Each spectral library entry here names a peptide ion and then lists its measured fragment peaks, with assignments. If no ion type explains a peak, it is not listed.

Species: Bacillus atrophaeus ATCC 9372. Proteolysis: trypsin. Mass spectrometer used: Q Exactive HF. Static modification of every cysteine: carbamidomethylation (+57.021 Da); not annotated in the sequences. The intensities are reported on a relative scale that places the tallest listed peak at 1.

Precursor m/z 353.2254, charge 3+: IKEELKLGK
74.060: 0.024 "y(1)^2"
84.081: 0.610 "imm K-NH3"
86.097: 1.000 "imm L/I"
129.102: 0.869 "y(1)-H2O"
130.086: 0.076 "y(1)-NH3"
147.113: 0.155 "y(1)"
186.123: 0.042 "y(2)-H2O"
204.134: 0.176 "y(2)"
242.186: 0.075 "b(2)"
279.701: 0.036 "y(5)^2"
317.218: 0.193 "y(3)"
347.219: 0.056 "precursor-H2O^3"
371.227: 0.028 "b(3)"
399.738: 0.125 "y(7)-H2O^2"
445.312: 0.062 "y(4)"
463.789: 0.036 "y(8)-H2O^2"
464.279: 0.102 "y(8)-NH3^2"
472.793: 0.208 "y(8)^2"
500.270: 0.040 "b(4)"
558.394: 0.041 "y(5)"
595.351: 0.031 "b(5)-H2O"
613.356: 0.022 "b(5)"
687.438: 0.052 "y(6)"
741.450: 0.022 "b(6)"
798.473: 0.028 "y(7)-H2O"
816.479: 0.112 "y(7)"
Conf.: almost certain

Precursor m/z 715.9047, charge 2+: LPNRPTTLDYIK
129.102: 0.333 "y(1)-H2O"
130.086: 0.333 "y(1)-NH3"
136.075: 0.444 "imm Y"
147.112: 0.627 "y(1)"
260.196: 0.269 "y(2)"
423.259: 0.273 "y(3)"
481.289: 0.056 "b(4)"
504.776: 0.334 "b(9)^2"
538.288: 0.042 "y(4)"
586.312: 0.163 "b(10)^2"
642.844: 0.045 "b(11)^2"
651.363: 0.040 "y(5)"
659.361: 0.155 "y(11)^2"
706.896: 0.053 "precursor-H2O^2"
707.397: 0.176 "precursor-NH3^2"
780.446: 0.044 "b(7)"
893.521: 0.052 "b(8)"
950.510: 0.078 "y(8)"
1008.544: 1.000 "b(9)"
1171.609: 0.609 "b(10)"
1256.695: 0.225 "a(11)"
1284.687: 0.244 "b(11)"
Conf.: almost certain

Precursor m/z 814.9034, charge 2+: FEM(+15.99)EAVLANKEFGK
120.081: 0.260 "imm F"
129.102: 0.451 "y(1)-H2O"
277.116: 0.423 "b(2)"
351.202: 0.253 "y(3)"
424.153: 0.331 "b(3)"
624.234: 0.341 "b(5)"
793.414: 0.603 "y(7)"
906.506: 1.000 "y(8)"
1005.559: 0.600 "y(9)"
1076.589: 0.546 "y(10)"
Conf.: almost certain